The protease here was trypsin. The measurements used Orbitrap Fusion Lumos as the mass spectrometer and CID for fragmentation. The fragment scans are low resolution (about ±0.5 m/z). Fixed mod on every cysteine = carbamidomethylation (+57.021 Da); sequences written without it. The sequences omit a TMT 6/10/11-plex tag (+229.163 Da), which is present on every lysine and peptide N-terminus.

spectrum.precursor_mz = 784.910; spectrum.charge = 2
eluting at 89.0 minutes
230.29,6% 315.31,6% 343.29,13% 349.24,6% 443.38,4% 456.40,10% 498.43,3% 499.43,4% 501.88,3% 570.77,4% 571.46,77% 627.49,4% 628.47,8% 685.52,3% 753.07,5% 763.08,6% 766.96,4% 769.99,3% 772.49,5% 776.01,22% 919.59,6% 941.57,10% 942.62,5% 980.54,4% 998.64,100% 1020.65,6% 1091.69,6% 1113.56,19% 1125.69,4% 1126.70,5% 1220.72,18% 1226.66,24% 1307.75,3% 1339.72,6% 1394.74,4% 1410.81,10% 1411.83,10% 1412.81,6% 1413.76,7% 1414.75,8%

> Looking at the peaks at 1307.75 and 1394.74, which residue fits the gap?
Gap 86.99: serine (S), residue mass 87.03.

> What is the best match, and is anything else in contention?
LLDGGSFTAESSR (prob. 0.99)

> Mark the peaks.
ion	m/z
y3 +SSR	349.24
y9	941.57
y10 +G	998.64
y11 +D	1113.56
y12 +L	1226.66
b1 +L	343.29
b2 +L	456.40
b3 +D	571.46
b4 +G	628.47
b5 +G	685.52
b6 +S	772.49
b7 +F	919.59
b8 +T	1020.65
b9 +A	1091.69
b10 +E	1220.72
b11 +S	1307.75
b12 +S	1394.74
y10-H2O	980.54
a1	315.31
p-H2O++	776.01
y9 isotope	942.62

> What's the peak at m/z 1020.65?
m/z 1020.65 is due to b8, that is, the first 8 residues (LLDGGSFT), charge 1+.